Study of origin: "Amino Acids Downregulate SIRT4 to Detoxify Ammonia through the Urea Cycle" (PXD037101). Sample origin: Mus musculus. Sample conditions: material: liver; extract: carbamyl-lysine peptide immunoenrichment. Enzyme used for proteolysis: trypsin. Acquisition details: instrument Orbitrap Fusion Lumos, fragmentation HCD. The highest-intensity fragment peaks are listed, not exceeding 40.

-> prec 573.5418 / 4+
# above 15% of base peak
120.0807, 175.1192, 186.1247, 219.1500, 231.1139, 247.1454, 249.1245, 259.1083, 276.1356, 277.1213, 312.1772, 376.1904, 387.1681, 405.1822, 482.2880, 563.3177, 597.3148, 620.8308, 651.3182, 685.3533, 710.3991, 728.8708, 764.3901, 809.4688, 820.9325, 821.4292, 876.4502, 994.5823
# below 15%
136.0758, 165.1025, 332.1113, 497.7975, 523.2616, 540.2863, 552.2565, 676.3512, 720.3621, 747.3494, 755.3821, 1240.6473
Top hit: VFEFQLASEDMK(+57.02)VLDGLHR (0.90)
Modifications: carbamidomethylation on K12 | Precursor error: -1.5 ppm | Cleavages seen: 15 of 18 | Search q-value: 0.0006 | Source protein: 3-alpha-hydroxysteroid dehydrogenase type 1 (Akr1c14, Q91WT7) | Residues: 283-301 | Observed mass: 2290.138 Da
Annotation:
120.08 → immonium F
175.12 → y1
219.15 → a2
247.15 → b2
249.12 → int(FE-CO)
259.11 → int(FE-H2O)
276.14 → int(FQ)
277.12 → int(FE)
312.18 → y2
332.11 → int(SED)
376.19 → b3
387.17 → int(EFQ-H2O)
405.18 → int(EFQ)
482.29 → y4
497.80 → y8^2+
523.26 → b4
563.32 → y9^2+
597.31 → y5
620.83 → y10^2+
651.32 → b5
676.35 → y11-H2O^2+
685.35 → y11^2+
710.40 → y6
720.36 → y12-NH3^2+
728.87 → y12^2+
755.38 → y13-H2O^2+
764.39 → precursor^3+
809.47 → y7
820.93 → y14^2+
821.43 → y14^2+ M+1
876.45 → y15-NH3^2+
994.58 → y8
1240.65 → y10